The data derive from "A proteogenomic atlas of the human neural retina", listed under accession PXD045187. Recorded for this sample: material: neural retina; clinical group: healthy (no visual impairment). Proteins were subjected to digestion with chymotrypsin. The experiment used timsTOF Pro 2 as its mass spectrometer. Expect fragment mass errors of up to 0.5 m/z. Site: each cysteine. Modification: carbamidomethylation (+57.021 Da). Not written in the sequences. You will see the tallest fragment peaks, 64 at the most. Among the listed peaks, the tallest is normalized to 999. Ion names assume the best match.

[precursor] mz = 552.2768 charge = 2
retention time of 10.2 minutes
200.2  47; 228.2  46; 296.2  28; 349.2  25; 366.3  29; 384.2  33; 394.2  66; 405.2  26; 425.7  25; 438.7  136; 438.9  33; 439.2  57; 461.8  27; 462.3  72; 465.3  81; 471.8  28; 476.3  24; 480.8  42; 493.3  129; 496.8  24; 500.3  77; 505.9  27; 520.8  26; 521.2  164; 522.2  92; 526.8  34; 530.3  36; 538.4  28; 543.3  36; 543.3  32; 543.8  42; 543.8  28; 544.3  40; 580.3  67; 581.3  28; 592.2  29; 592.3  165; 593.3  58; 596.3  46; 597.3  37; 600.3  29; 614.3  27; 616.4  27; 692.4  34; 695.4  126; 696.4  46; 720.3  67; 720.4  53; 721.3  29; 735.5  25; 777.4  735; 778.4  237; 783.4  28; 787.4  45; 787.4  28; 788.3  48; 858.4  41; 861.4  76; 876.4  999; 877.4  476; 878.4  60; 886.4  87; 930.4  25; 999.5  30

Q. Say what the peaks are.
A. y4 = 521.2 | y5 = 592.3 | y7 = 777.4 | y8 = 876.4 | y8²⁺ = 438.7 | b2 = 228.2 | y8-H2O = 858.4 | b4-H2O = 366.3 | a2 = 200.2 | a7 = 692.4 | y5 13C = 593.3 | y7 13C = 778.4 | y8 13C = 877.4

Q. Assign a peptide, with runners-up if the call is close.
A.
1) NIVGKAHSDY (99%)

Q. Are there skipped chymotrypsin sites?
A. Count: 0.

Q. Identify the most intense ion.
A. At m/z 876.4: y8, corresponding to the last 8 residues (VGKAHSDY), charge 1+.

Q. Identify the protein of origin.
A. Cell adhesion molecule 1 (CADM1, Q9BY67), residues 317 to 326.

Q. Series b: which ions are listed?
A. b2.